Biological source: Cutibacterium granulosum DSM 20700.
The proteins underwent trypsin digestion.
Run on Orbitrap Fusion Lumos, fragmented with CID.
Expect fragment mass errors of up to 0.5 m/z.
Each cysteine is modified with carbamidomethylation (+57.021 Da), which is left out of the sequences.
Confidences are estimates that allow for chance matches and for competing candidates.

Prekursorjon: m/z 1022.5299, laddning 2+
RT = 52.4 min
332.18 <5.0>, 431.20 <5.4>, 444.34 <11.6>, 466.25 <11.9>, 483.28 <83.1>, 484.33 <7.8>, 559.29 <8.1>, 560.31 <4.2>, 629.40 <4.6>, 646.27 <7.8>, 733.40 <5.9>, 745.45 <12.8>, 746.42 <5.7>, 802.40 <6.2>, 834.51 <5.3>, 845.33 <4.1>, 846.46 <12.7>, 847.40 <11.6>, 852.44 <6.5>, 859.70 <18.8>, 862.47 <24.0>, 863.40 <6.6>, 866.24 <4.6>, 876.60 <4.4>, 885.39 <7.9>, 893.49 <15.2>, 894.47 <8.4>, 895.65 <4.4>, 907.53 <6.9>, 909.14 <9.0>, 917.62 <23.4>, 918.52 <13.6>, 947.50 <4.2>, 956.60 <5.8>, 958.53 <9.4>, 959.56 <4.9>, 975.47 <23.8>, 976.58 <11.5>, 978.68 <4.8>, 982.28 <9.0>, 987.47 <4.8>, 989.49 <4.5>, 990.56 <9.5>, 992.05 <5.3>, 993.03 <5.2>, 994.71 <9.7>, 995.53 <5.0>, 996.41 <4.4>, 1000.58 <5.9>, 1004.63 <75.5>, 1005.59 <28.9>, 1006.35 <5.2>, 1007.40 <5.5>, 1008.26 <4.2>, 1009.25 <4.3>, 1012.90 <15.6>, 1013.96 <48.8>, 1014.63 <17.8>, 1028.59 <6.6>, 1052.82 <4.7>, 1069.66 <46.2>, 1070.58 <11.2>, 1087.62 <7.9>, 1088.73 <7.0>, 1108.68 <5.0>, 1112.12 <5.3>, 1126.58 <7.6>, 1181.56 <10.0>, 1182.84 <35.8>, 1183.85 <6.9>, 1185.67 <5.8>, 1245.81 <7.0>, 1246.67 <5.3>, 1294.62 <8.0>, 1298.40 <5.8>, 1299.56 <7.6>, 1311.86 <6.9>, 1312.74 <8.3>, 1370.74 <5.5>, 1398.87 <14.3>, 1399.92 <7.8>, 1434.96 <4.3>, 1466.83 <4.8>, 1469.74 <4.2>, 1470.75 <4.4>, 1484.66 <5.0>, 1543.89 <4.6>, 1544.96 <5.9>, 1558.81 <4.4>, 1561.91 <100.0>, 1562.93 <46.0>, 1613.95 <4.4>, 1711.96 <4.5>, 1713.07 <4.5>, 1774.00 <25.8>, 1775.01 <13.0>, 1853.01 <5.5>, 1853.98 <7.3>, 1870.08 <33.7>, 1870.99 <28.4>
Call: NRPDYSELPIGQVTAIDR
Reliability: near certain
Other possibilities: nothing close
Precursor error: +3.3 ppm
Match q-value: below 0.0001
Protein's organism: Cutibacterium granulosum
Measured neutral mass: 2043.045 Da
Order taken from the database: N1-R2, P3-D4, P9-I10, T14-D17
What each peak is: [(466.25, "b4-NH3"), (483.28, "b4"), (484.33, "b4 isotope"), (629.40, "b5-NH3"), (646.27, "b5"), (733.40, "b6"), (802.40, "y7"), (834.51, "a7"), (859.70, "y8"), (862.47, "b7"), (863.40, "b7 isotope"), (947.50, "a8"), (958.53, "b8-NH3"), (959.56, "b8-NH3 isotope"), (975.47, "b8"), (976.58, "b8 isotope"), (1013.96, "precursor-H2O++"), (1069.66, "y10"), (1070.58, "y10 isotope"), (1182.84, "y11"), (1183.85, "y11 isotope"), (1185.67, "b10"), (1311.86, "y12"), (1370.74, "b12"), (1398.87, "y13"), (1399.92, "y13 isotope"), (1469.74, "b13"), (1470.75, "b13 isotope"), (1543.89, "y14-H2O"), (1544.96, "y14-NH3"), (1561.91, "y14"), (1562.93, "y14 isotope"), (1613.95, "a15"), (1774.00, "y16"), (1775.01, "y16 isotope"), (1853.01, "b17-NH3"), (1853.98, "b17-NH3 isotope"), (1870.08, "b17"), (1870.99, "b17 isotope")]